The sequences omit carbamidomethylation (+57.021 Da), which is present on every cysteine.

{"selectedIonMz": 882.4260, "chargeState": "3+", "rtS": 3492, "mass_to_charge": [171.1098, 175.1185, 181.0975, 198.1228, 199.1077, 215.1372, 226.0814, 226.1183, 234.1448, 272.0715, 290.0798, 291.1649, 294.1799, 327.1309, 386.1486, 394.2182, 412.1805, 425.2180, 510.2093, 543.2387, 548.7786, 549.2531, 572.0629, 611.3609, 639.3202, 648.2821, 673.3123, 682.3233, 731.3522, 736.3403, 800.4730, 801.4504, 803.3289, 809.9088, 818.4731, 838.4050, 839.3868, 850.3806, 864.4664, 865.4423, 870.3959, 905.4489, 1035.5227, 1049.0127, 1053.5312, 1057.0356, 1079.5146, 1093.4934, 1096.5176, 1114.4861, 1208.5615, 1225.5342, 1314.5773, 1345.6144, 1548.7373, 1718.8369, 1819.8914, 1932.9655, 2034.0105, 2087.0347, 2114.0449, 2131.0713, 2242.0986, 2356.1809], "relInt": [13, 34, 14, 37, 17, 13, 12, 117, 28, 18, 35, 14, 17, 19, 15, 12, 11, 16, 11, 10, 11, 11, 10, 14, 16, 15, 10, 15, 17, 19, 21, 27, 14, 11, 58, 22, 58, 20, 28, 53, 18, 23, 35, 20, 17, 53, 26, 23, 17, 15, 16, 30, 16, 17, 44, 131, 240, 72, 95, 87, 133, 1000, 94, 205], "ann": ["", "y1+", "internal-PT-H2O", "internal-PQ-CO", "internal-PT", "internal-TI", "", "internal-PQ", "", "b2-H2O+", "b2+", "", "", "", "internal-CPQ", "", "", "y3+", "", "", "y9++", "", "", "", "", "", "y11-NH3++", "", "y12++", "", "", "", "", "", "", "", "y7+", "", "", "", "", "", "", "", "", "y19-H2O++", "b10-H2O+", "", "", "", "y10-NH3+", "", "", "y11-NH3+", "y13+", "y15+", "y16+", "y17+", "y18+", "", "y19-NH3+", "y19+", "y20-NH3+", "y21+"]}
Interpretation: ECPQPTITGISVHETRPTSEYSR, 99%
Precursor mass error: +0.4 ppm
Cleavages seen: 12 of 22
Protein: Uncharacterized protein (g.28025, A0A1B6EZP3)
Position in protein: 20-42
Measured neutral mass: 2644.256 Da

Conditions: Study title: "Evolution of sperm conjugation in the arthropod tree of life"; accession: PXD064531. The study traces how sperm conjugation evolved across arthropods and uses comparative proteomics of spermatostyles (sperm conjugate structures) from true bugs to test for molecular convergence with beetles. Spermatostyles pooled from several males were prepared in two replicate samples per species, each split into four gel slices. Recorded for this sample: organism: Cuerna striata; material: spermatostyles (pooled from several males); extract: SDS-PAGE gel slice, in-gel tryptic digest; fraction: gel slice 3. Digestion enzyme: trypsin. The instrument in this experiment was Orbitrap Fusion Lumos.